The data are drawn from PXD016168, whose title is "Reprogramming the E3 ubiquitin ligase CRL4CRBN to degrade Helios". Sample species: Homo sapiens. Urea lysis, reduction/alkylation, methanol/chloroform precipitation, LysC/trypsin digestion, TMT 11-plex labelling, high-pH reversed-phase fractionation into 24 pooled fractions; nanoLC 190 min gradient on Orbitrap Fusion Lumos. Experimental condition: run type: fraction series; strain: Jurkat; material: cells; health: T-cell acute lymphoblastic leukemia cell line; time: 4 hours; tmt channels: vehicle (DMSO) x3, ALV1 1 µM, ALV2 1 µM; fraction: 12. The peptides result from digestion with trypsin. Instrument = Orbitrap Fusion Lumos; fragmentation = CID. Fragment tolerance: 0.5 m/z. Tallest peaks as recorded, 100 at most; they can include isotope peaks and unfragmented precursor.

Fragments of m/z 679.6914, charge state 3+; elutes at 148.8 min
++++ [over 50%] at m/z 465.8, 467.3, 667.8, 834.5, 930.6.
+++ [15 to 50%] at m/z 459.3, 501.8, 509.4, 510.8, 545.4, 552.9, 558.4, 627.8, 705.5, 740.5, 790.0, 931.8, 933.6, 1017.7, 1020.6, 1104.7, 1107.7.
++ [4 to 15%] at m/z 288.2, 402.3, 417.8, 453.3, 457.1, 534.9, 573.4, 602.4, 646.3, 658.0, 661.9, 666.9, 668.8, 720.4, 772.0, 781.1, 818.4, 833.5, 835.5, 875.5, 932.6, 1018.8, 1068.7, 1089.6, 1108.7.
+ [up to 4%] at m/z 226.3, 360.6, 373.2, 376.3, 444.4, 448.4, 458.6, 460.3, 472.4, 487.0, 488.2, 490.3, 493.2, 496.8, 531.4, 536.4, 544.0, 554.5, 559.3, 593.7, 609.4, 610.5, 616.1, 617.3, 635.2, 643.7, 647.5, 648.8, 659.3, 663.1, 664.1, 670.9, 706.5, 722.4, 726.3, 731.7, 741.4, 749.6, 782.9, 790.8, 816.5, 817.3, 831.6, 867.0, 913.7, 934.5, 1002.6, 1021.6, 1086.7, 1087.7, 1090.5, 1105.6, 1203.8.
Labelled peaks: y2 (288.2), y3 (402.3), y4 (459.3), y5 (558.4), y6 (705.5), y7 (833.5), y8 (930.6), y8++ (465.8), y9 (1017.7), y9++ (509.4), y10 (1104.7), y10++ (552.9), y11++ (602.4), b2 (444.4), b3 (573.4), b4 (720.4), b5 (834.5), b6 (933.6), b6++ (467.3), b7 (1020.6), b7++ (510.8), b8 (1107.7), b10++ (666.9), b11++ (740.5), b12++ (790.0), b14++ (875.5), y10-NH3 (1087.7), b7-H2O (1002.6), b8-H2O (1089.6), a3 (545.4), y4 M+1 (460.3), y5 M+1 (559.3), y6 M+1 (706.5), b5 M+1 (835.5), b6 M+1 (934.5), y9 M+1 (1018.8), b7 M+1 (1021.6), b8-H2O M+1 (1090.5), y10 M+1 (1105.6), b8 M+1 (1108.7)
Proposed peptide: [+229.1629]-VDEFNVSSPQFVGNLR
Confidence: 99%
Molecular formula: C88[13C]4H142N23[15N]O28
Backbone bonds with an ion: 13 of 15
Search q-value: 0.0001
Source protein: Cyclin-H (CCNH, P51946)
Species: Homo sapiens
Residues whose order the peaks leave open: V1-D2, L15-R16